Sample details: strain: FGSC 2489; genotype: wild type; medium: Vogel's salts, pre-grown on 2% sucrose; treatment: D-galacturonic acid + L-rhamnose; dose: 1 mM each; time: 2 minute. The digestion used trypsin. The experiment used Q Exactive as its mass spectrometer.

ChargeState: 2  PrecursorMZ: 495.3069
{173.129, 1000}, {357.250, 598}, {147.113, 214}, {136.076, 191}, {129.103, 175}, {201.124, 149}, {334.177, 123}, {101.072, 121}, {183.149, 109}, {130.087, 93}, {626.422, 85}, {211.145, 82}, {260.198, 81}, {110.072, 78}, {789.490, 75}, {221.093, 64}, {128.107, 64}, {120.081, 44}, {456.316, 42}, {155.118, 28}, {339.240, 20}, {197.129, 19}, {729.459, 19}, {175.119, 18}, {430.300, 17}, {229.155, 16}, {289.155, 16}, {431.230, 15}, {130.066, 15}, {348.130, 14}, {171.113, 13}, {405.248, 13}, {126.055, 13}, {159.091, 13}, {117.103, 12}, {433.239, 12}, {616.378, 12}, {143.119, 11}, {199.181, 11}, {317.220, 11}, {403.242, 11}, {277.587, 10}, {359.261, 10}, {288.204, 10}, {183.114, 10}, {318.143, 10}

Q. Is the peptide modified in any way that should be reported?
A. No modifications to list.

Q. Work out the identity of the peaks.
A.
m/z 129.103: y1-H2O
m/z 130.087: y1-NH3
m/z 136.076: Imm-Y
m/z 143.119: int(GL-CO)
m/z 147.113: y1
m/z 171.113: int(GL)
m/z 173.129: a2
m/z 183.114: b2-H2O
m/z 183.149: int(PL-CO)
m/z 197.129: int(VP)
m/z 201.124: b2
m/z 211.145: int(PL)
m/z 221.093: int(YG)
m/z 260.198: y2
m/z 334.177: int(YGL)
m/z 339.240: y3-H2O
m/z 357.250: y3
m/z 456.316: y4
m/z 626.422: y6
m/z 789.490: y7

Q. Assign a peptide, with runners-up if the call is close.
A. TVYGLVPLK
Confidence: near certain
Could also be: n/a

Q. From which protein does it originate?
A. Ergothioneine biosynthesis protein 1 (egt-1, Q7RX33), residues 661 to 669.